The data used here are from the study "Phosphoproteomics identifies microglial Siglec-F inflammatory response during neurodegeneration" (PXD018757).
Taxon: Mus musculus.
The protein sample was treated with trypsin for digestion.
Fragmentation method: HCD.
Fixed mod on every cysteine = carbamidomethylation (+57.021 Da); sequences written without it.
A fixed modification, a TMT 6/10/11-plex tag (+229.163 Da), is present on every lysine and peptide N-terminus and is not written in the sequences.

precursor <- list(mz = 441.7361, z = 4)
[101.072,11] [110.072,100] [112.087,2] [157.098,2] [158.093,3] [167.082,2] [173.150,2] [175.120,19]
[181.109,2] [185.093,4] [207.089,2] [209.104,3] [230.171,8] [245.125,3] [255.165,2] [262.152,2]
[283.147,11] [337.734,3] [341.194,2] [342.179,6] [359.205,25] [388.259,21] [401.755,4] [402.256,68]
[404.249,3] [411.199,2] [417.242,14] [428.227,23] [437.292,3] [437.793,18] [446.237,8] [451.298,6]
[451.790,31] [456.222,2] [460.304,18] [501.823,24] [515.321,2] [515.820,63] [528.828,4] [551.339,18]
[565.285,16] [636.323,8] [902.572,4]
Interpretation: KSEVQAHS(ph)PSR
Conf.: high, 99%
Modifications: phosphorylation on S8; Chemical formula: C66[13C]8H125N20[15N]2O25P; Error: +1.1 ppm; Explained intensity: 79%; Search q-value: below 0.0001; From protein: Microtubule-associated protein 2 (Map2, P20357); Location: 1478-1488
Interpreted peaks:
[101.072,11] [Q immonium] [110.072,100] [H immonium] [112.087,2] [R-NH3 immonium] [157.098,2] [PS-CO internal] [158.093,3] [y(1)-NH3] [167.082,2] [PS-H2O internal] [173.150,2] [?] [175.120,19] [y(1)]
[181.109,2] [AH-CO internal] [185.093,4] [PS internal] [207.089,2] [?] [209.104,3] [AH internal] [230.171,8] [whole tag] [245.125,3] [y(2)-NH3] [255.165,2] [?] [262.152,2] [y(2)]
[283.147,11] [y(5)-H3PO4 2+] [337.734,3] [b(2) 2+] [341.194,2] [y(3)-H2O] [342.179,6] [y(3)-NH3] [359.205,25] [y(3)] [388.259,21] [?] [401.755,4] [?] [402.256,68] [b(3) 2+]
[404.249,3] [?] [411.199,2] [?] [417.242,14] [p-H3PO4 4+] [428.227,23] [y(4)-H3PO4] [437.292,3] [?] [437.793,18] [?] [446.237,8] [?] [451.298,6] [?]
[451.790,31] [b(4) 2+] [456.222,2] [?] [460.304,18] [?] [501.823,24] [?] [515.321,2] [?] [515.820,63] [b(5) 2+] [528.828,4] [?] [551.339,18] [b(6) 2+]
[565.285,16] [y(5)-H3PO4] [636.323,8] [y(6)-H3PO4] [902.572,4] [b(4)]